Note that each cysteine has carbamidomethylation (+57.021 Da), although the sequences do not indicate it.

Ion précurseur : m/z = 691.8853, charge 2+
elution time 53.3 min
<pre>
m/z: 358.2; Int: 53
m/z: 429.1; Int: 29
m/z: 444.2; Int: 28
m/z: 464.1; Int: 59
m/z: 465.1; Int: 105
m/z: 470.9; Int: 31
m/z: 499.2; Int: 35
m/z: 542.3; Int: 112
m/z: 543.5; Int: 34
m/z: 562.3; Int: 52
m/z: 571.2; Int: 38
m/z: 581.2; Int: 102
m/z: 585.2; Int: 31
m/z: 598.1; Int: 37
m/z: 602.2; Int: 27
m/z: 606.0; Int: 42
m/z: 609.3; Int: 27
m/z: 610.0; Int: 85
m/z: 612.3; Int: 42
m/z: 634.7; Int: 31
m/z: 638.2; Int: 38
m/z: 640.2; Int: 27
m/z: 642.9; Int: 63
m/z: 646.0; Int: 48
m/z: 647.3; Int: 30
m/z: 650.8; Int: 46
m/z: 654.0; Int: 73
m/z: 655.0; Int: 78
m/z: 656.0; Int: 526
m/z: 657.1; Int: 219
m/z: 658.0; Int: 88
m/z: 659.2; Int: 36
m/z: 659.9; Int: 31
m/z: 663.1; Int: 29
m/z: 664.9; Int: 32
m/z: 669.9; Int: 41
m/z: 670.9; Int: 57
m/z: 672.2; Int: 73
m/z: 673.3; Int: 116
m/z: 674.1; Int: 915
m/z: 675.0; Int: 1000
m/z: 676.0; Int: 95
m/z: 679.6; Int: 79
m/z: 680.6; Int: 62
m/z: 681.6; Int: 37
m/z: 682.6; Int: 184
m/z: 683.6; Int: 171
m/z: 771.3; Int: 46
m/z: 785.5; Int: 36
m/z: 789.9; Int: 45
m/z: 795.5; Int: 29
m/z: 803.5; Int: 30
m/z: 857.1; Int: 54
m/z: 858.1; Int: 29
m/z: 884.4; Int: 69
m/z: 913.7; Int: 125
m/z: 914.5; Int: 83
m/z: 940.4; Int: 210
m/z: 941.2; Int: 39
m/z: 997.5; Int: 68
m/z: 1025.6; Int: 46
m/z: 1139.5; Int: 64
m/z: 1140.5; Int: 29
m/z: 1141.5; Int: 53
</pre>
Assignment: ASNILLDANLNPK, 0.99
Mods: none | Intensity explained: 15% | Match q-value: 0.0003 | Order not shown by the fragments: A1-L6, D7-A8, N9-L10, P12-K13
Assignments: 585.2 -> y5; 771.3 -> y7; 612.3 -> b6; 1025.6 -> b10; 1139.5 -> b11; 656.0 -> y6 or y12 2+; 682.6 -> parent-H2O 2+; 1140.5 -> b11 isotope

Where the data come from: The digesting enzyme was trypsin. Precursor fragmentation: CID. Low-resolution MS/MS; allow 0.5 m/z on fragment masses.